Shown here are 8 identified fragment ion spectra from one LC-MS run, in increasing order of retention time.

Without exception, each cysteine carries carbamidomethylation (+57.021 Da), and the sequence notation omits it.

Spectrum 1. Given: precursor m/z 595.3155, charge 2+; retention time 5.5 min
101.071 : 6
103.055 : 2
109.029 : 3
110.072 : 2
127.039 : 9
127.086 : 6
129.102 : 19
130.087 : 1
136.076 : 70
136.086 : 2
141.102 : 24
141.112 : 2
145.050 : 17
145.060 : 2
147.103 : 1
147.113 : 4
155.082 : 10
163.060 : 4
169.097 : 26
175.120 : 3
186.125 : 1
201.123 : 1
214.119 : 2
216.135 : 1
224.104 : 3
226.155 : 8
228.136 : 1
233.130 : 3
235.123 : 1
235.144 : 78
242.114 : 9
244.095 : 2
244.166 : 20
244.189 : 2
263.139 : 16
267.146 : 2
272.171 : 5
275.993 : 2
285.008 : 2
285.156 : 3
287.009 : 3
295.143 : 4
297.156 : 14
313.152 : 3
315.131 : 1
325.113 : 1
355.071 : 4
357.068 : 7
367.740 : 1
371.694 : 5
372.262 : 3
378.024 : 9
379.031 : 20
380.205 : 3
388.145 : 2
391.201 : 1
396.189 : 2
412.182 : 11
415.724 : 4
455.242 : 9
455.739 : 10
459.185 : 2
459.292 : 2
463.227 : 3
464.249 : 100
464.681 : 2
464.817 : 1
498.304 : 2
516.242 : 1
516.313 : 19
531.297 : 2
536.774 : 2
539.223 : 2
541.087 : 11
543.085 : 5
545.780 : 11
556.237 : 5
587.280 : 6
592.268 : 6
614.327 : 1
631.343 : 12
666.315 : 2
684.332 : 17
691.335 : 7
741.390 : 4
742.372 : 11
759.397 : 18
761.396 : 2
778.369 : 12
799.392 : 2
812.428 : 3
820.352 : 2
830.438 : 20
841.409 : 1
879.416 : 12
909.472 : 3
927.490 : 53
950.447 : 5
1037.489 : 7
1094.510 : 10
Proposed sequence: VYPAQDGSKPK
Probability correct: 99%
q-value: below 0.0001
Labelled peaks:
101.071 → immonium Q
129.102 → y1-H2O
130.087 → y1-NH3
136.076 → immonium Y
141.102 → PA-CO internal
145.060 → GS internal
147.113 → y1
169.097 → PA internal
216.135 → SK internal
226.155 → y2-H2O
235.144 → a2
244.095 → QD internal
244.166 → y2
263.139 → b2
297.156 → PAQ internal
315.131 → AQD internal
371.694 → y7-NH3^2
372.262 → y3
380.205 → y7^2
388.145 → QDGS internal
412.182 → PAQD internal
415.724 → y8^2
455.242 → y9-H2O^2
455.739 → y9-NH3^2
459.292 → y4
464.249 → y9^2
498.304 → y5-H2O
516.313 → y5
536.774 → y10-H2O^2
545.780 → y10^2
556.237 → PAQDGS internal
631.343 → y6
741.390 → y7-H2O
742.372 → y7-NH3
759.397 → y7
812.428 → y8-H2O
830.438 → y8
909.472 → y9-H2O
927.490 → y9

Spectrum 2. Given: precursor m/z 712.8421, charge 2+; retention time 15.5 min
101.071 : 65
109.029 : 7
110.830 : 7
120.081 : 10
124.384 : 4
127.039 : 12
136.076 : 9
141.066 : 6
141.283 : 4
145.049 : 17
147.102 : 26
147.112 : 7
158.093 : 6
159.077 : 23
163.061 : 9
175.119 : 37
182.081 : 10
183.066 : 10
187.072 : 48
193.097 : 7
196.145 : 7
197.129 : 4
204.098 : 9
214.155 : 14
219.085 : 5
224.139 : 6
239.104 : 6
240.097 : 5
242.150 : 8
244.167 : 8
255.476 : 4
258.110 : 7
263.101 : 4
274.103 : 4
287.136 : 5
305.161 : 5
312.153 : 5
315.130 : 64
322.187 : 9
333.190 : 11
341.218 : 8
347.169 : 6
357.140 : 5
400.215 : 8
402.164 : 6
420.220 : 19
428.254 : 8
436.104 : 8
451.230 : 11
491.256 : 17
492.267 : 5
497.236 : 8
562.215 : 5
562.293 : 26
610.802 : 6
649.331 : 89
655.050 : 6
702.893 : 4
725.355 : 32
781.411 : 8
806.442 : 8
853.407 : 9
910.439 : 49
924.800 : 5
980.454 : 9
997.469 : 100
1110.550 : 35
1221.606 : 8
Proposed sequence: GEQLSGQYAASSAR
Probability correct: 99%
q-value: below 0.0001
Labelled peaks:
101.071 → immonium Q
136.076 → immonium Y
158.093 → y1-NH3
159.077 → a2
175.119 → y1
187.072 → b2
214.155 → QL-CO internal
240.097 → EQ-H2O internal
242.150 → QL internal
258.110 → EQ internal
287.136 → a3
315.130 → b3
333.190 → y3
420.220 → y4
491.256 → y5
497.236 → b5-H2O
562.293 → y6
610.802 → y12-H2O^2
725.355 → y7
853.407 → y8
910.439 → y9
980.454 → y10-NH3
997.469 → y10
1110.550 → y11

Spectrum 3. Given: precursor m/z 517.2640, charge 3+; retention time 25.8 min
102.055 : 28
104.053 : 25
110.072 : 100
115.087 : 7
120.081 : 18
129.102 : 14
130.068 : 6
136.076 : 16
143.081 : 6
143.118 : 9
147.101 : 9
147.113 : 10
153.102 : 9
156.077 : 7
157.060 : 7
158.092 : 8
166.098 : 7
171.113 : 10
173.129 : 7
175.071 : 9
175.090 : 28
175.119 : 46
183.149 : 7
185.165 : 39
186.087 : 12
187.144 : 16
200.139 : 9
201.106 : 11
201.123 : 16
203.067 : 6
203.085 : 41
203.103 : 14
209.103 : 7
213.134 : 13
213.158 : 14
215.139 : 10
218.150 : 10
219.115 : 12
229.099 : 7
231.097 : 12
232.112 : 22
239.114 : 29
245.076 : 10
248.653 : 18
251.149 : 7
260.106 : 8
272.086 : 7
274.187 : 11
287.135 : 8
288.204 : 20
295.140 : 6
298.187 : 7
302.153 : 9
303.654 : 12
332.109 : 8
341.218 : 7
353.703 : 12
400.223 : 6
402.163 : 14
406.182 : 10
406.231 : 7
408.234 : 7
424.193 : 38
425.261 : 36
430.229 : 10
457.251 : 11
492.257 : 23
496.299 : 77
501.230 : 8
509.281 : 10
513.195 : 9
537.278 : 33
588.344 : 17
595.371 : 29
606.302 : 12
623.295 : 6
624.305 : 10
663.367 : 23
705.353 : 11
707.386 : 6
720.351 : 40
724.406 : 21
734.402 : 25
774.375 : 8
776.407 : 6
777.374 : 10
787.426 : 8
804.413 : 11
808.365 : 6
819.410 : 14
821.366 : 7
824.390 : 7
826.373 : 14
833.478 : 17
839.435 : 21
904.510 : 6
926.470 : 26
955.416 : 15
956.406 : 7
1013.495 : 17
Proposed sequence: HTANLSSDEVAHLR
Probability correct: 99%
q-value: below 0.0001
Labelled peaks:
102.055 → immonium E
110.072 → immonium H
143.118 → VA-CO internal
157.060 → SS-H2O internal
158.092 → y1-NH3
171.113 → VA internal
173.129 → LS-CO internal
175.071 → SS internal
175.119 → y1
186.087 → AN internal
201.123 → LS internal
203.067 → SD internal
209.103 → AH internal
213.134 → y3^2
239.114 → b2
245.076 → DE internal
248.653 → y4^2
251.149 → HL internal
287.135 → TAN internal
288.204 → y2
298.187 → y5^2
303.654 → b6-H2O^2
332.109 → SDE internal
353.703 → y6-H2O^2
400.223 → TANL internal
406.182 → b4-H2O
408.234 → y3-NH3
424.193 → b4
425.261 → y3
496.299 → y4
509.281 → a5
537.278 → b5
595.371 → y5
606.302 → b6-H2O
624.305 → b6
707.386 → y6-NH3
724.406 → y6
808.365 → b8-H2O
826.373 → b8
839.435 → y7
926.470 → y8
955.416 → b9
1013.495 → y9

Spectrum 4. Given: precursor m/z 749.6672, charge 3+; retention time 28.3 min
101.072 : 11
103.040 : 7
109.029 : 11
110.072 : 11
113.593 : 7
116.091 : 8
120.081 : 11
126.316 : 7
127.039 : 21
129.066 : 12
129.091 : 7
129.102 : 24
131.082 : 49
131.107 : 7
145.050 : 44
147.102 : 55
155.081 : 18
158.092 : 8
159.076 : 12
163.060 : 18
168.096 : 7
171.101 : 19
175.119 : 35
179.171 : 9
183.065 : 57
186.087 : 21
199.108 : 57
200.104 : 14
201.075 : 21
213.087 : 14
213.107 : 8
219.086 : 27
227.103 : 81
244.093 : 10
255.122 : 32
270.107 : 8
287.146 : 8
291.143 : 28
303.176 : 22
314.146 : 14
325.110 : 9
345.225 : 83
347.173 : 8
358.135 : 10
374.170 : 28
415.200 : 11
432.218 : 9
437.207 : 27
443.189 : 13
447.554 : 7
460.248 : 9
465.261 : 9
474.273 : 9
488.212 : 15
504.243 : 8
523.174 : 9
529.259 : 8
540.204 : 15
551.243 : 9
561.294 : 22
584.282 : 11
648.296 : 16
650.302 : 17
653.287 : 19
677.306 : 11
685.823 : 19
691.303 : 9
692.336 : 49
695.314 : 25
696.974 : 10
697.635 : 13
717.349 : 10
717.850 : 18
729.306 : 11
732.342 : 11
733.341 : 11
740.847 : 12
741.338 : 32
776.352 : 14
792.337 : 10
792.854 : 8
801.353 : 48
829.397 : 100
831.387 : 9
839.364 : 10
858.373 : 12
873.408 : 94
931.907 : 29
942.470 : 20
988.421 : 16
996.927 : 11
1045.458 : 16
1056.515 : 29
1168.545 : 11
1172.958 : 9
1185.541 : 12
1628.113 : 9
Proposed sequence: SAPEFNPDGSEKDPQSEEQR
Probability correct: 99%
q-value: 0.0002
Labelled peaks:
101.072 → immonium Q
120.081 → immonium F
131.082 → a2
158.092 → y1-NH3
159.076 → b2
175.119 → y1
270.107 → PDG internal
303.176 → y2
374.170 → PEF internal
415.200 → y3-NH3
432.218 → y3
437.207 → y7^2
488.212 → PEFN internal
648.296 → y5
695.314 → y12^2
696.974 → y18^3
776.352 → y6
792.337 → y14-H2O^2
792.854 → y14-NH3^2
801.353 → y14^2
858.373 → b8
873.408 → y7
931.907 → y16^2
988.421 → y8
Probably co-isolated: GAANENIHMTDGIR, 2+, precursor 749.86. Ions: b2 129.066, b3 200.104, b4 314.146, y3 345.225, b5 443.189, y4 460.248, y5 561.294, y6 692.336, y7 829.397

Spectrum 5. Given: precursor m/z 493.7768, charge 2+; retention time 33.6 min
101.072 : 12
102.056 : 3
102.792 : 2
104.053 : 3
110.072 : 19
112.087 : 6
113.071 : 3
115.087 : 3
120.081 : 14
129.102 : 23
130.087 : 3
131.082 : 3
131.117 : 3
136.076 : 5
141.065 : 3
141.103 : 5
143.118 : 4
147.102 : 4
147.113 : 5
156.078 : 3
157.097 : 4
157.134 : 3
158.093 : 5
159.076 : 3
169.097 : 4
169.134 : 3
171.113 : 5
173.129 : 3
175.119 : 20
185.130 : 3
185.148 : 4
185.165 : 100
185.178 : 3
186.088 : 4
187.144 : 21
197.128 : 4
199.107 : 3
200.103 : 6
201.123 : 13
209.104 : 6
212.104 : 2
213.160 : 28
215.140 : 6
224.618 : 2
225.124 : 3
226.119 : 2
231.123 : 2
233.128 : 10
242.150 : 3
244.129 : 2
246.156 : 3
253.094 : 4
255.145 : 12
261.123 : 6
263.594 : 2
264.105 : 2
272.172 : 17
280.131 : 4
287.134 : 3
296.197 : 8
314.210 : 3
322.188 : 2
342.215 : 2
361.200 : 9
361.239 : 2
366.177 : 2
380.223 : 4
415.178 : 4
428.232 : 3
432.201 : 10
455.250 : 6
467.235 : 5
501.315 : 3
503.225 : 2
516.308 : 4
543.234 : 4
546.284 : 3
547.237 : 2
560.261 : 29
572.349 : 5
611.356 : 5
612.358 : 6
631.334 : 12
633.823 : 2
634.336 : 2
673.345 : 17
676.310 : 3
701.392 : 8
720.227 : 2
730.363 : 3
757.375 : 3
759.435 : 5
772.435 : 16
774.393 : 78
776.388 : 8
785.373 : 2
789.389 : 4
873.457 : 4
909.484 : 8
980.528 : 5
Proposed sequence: LVTLQCPR
Probability correct: 99%
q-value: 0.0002
Labelled peaks:
101.072 → immonium Q
112.087 → immonium R-NH3
158.093 → y1-NH3
173.129 → VT-CO internal
175.119 → y1
185.165 → a2
187.144 → TL-CO internal
197.128 → TL-H2O internal
201.123 → VT internal
213.160 → b2
215.140 → TL internal
242.150 → LQ internal
255.145 → y2-NH3
272.172 → y2
296.197 → b3-H2O
314.210 → b3
415.178 → y3-NH3
428.232 → y7-H2O^2
432.201 → y3
503.225 → TLQC internal
543.234 → y4-NH3
560.261 → y4
673.345 → y5
774.393 → y6
873.457 → y7
Probably co-isolated: VLGTQAHAEAAAIAR, 3+, precursor 493.61. Ions: y2 246.156, y5 501.315, y6 572.349, y7 701.392, y8 772.435, y9 909.484, y10 980.528

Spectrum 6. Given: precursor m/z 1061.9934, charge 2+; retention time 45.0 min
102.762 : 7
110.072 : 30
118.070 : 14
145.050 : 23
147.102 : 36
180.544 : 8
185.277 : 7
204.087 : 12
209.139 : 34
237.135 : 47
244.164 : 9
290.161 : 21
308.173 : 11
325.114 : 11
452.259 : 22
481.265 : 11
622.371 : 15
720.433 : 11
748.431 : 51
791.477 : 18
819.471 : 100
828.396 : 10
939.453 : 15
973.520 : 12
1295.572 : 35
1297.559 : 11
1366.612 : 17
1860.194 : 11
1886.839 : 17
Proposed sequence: HVASTNFAPSGDDEPAPAPSR
Probability correct: 90%
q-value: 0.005
Labelled peaks:
110.072 → immonium H
209.139 → a2
237.135 → b2
290.161 → b3-H2O
308.173 → b3
828.396 → b8
939.453 → y9
1295.572 → y13
1366.612 → y14
1886.839 → y19

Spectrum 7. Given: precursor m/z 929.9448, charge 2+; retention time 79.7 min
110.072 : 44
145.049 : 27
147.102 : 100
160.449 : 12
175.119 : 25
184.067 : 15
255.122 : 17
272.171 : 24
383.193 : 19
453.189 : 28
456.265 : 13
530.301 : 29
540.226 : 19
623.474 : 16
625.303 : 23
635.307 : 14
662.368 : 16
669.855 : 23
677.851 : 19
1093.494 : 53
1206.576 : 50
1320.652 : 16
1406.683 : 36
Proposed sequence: SPMHSILGGGGGYDAVAGGR
Probability correct: 90%
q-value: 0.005
Labelled peaks:
110.072 → immonium H
175.119 → y1
453.189 → b4
530.301 → y6
540.226 → b5
1093.494 → y13
1206.576 → y14
1406.683 → y16

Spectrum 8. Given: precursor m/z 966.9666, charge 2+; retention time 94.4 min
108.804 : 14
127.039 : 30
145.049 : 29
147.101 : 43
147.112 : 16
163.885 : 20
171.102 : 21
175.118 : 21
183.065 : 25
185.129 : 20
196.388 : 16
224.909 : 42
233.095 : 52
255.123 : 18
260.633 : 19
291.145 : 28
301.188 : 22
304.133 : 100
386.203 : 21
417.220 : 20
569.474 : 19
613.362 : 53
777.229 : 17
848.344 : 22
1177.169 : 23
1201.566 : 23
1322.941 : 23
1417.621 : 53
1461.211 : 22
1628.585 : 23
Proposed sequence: TMALVSEAGDDETPLQQK
Probability correct: 90%
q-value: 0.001
Labelled peaks:
147.112 → y1
233.095 → b2
304.133 → b3
386.203 → y3-NH3
417.220 → b4
613.362 → y5
1201.566 → y11
1417.621 → b14

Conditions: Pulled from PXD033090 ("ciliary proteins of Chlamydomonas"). Sample source (organism): Chlamydomonas reinhardtii. Cilia isolated by pH shock deciliation and sucrose gradient; RIPA lysis, acetone precipitation, reduction/alkylation, trypsin digestion in SDC; nano-LC C18 (EASY-nLC1200) on Q Exactive HF-X, DDA top 20 HCD; label-free quantification. Experimental condition: strain: 21gr (CC-1690, mt+); genotype: wild type; material: cilia. For digestion, trypsin was used. Note that fragmentation was by HCD.